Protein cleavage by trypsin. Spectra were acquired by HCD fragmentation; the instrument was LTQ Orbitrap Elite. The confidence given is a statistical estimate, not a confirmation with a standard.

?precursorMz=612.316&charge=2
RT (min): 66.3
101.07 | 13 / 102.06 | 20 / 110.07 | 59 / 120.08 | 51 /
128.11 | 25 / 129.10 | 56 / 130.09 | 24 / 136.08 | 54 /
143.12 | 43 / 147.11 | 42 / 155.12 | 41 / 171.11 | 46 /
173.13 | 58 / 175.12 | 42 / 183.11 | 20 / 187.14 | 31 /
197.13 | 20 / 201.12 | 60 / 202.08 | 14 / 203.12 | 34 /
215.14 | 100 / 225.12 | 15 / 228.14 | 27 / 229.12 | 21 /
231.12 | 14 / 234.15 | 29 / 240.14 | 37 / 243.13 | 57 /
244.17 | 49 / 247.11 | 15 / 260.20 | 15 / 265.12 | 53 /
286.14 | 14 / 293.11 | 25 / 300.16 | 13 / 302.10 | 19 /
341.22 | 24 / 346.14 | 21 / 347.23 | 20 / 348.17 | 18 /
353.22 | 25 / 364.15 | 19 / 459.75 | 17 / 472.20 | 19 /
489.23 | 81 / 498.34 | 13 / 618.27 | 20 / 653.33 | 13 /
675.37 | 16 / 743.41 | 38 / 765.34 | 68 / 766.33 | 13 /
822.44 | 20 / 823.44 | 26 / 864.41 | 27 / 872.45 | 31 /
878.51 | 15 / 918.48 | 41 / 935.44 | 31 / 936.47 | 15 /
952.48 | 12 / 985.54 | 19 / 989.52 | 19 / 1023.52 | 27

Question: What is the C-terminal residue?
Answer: Lysine, i.e. K.

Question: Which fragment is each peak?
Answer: 147.11 (y1), 234.15 (y2), 347.23 (y3), 675.37 (y6), 822.44 (y7), 1023.52 (y9), 201.12 (b2), 129.10 (y1-H2O), 130.09 (y1-NH3), 183.11 (b2-H2O), 173.13 (a2), 120.08 (imm. F)

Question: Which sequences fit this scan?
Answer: {"VTSNFDNVLSK": "90%"}

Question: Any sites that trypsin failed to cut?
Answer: It has none.

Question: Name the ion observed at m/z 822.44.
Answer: Identity of m/z 822.44: y7 - the last 7 residues (FDNVLSK), charge 1+.

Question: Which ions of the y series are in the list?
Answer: y1, y2, y3, y6, y7 and y9.

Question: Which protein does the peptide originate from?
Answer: Ribosome-recycling factor, mitochondrial (CAALFM_CR03950WA, Q5A6S7), residues 76 to 86.